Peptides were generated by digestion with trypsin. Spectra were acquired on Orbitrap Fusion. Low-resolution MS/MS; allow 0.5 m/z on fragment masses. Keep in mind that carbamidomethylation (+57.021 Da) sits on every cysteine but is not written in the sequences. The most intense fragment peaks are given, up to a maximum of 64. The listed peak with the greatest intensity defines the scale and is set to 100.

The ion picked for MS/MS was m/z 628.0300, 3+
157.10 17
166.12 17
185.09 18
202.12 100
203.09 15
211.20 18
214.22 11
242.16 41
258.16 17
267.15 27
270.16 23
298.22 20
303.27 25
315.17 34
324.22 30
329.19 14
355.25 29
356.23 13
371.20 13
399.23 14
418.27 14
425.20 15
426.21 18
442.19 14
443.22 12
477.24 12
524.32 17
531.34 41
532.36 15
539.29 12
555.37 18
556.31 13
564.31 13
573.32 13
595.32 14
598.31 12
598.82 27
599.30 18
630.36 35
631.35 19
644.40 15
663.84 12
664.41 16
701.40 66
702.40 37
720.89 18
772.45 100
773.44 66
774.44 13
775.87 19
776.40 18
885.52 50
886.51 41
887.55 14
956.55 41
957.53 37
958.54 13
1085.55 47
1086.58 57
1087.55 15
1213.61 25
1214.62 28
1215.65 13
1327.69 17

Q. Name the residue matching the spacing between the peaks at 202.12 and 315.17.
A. The difference is 113.05, which corresponds to leucine or isoleucine (L/I), residue mass 113.08.

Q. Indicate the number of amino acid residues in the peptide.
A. The peptide has 17 residues.

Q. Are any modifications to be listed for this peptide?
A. No, none.

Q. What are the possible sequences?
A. SNLQLLQEALAAVIDRK
P(correct): 99%

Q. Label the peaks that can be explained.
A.
- b2-NH3, 185.09
- b2, 202.12
- y2, 303.27
- b3, 315.17
- y3, 418.27
- b4-H2O, 425.20
- b4-NH3, 426.21
- y4, 531.34
- y4 isotope, 532.36
- b5-NH3, 539.29
- y5, 630.36
- y5 isotope, 631.35
- y12 2+, 663.84
- y6, 701.40
- y6 isotope, 702.40
- y13 2+, 720.89
- y7, 772.45
- y8, 885.52
- y9, 956.55
- y10, 1085.55
- y11, 1213.61

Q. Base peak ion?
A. m/z 202.12 is assigned as b2, that is, the first 2 residues (SN), charge 1+.